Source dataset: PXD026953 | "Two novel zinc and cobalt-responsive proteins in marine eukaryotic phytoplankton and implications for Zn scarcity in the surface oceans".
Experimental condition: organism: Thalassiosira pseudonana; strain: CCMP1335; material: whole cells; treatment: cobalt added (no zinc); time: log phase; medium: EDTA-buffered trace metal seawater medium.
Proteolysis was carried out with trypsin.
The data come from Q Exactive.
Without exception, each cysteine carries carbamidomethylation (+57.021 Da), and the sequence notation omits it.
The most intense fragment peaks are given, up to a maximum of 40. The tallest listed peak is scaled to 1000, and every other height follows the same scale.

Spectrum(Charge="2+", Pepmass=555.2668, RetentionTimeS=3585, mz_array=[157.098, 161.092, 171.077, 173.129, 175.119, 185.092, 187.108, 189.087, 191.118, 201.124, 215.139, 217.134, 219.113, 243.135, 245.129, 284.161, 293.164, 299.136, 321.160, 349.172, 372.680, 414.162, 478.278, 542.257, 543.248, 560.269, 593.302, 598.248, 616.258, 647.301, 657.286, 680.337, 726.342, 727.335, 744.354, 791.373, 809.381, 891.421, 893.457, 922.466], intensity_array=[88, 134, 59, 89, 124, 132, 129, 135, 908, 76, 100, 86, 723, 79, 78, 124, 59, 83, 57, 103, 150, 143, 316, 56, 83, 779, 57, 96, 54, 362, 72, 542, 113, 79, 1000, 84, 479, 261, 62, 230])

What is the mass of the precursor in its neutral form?
Applying (m/z − 1.00728) × 2 yields 1108.519 Da.

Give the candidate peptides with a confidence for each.
AFFPSPNSDK (firm)

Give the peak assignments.
744.354 = y7, 191.118 = a2, 560.269 = y5, 219.113 = b2, 647.301 = y6, 891.421 = y8, 372.680 = y7 2+, 414.162 = internal PNSD, 185.092 = internal PS, 726.342 = y7-H2O, 349.172 = y3, 598.248 = internal PSPNSD, 157.098 = internal PS-CO, 217.134 = internal FP-CO, 299.136 = internal SPN, 245.129 = internal FP, 542.257 = y5-H2O

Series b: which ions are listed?
b2.